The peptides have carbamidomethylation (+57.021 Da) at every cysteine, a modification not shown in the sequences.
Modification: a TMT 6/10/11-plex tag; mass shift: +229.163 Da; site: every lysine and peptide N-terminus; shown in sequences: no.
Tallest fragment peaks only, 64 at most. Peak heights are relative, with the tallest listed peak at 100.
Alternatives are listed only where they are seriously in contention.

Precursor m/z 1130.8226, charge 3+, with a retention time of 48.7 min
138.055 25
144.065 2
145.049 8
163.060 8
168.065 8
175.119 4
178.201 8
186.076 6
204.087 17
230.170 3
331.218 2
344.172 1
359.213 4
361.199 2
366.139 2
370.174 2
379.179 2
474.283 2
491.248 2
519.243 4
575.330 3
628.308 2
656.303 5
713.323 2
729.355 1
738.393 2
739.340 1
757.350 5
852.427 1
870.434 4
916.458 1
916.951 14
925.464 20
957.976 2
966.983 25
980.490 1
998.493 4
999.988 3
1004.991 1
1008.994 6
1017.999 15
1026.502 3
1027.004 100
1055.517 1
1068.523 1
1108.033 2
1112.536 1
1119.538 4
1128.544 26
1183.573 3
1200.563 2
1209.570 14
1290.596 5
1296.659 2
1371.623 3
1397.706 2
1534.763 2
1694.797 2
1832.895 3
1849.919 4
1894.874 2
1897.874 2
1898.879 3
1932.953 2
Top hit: ECHTIQN(+1540.53)YTLWR
Conf.: probable, 90%
Other possibilities: none close
Formula: C137[13C]4H221N24[15N]O68S; Error: +0.9 ppm; Intensity explained: 69%; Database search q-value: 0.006; From protein: Cathepsin Z (Ctsz, Q9WUU7); Protein positions: 180-191; Organism: Mus musculus; Observed mass: 3389.446 Da; Residues the ladder does not order: none
What each peak is: {"138.055": "HexNAc fragment", "144.065": "HexNAc fragment", "168.065": "HexNAc-2H2O", "175.119": "y_1", "186.076": "HexNAc-H2O", "204.087": "HexNAc", "230.170": "cleaved tag", "331.218": "a_1", "344.172": "y_2-NH3", "359.213": "b_1", "361.199": "y_2", "366.139": "HexHexNAc", "370.174": "b_4-H2O++", "379.179": "b_4++", "474.283": "y_3", "491.248": "a_2", "519.243": "b_2", "575.330": "y_4", "628.308": "a_3", "656.303": "b_3", "729.355": "a_4", "738.393": "y_5", "739.340": "b_4-H2O", "757.350": "b_4", "870.434": "b_5", "925.464": "Y0++", "980.490": "y_7", "998.493": "b_6", "1027.004": "Y1++", "1112.536": "b_7", "1128.544": "Y2++", "1209.570": "Y3++", "1290.596": "Y4++", "1371.623": "Y5++", "1849.919": "Y0"}

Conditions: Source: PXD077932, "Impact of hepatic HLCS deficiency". Sample: Mus musculus. Recorded for this sample: run type: fraction series; material: liver; genotype: Hlcs floxed; time: 24 h fasted; tmt mix: eGFP-injected control and iCre-injected Hlcs liver knockout; fraction: 14. The protein sample was treated with trypsin for digestion. Data were collected with HCD fragmentation on Orbitrap Fusion Lumos.